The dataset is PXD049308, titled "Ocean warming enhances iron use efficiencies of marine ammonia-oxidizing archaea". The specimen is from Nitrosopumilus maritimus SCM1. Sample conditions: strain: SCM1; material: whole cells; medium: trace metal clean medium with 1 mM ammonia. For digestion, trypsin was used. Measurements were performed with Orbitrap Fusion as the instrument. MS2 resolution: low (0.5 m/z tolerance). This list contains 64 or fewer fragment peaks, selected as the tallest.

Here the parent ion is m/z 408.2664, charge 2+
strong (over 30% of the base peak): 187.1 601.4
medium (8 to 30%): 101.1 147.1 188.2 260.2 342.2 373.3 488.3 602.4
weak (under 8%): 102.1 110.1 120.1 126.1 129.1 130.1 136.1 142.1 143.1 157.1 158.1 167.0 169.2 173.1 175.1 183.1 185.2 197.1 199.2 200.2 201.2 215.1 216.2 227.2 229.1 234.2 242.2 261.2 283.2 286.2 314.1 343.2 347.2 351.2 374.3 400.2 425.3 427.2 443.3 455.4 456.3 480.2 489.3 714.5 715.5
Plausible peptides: {"TIIDILK": 0.45, "TLLDILK": 0.45}
Mass alone cannot separate the I and L versions.
Measured neutral mass: 814.518 Da
Identified fragments for the leading candidate:
129.1	y1-H2O
147.1	y1
187.1	a2
197.1	b2-H2O
215.1	b2
242.2	y2-H2O
260.2	y2
373.3	y3
374.3	y3 13C
488.3	y4
489.3	y4 13C
601.4	y5
602.4	y5 13C
714.5	y6
715.5	y6 13C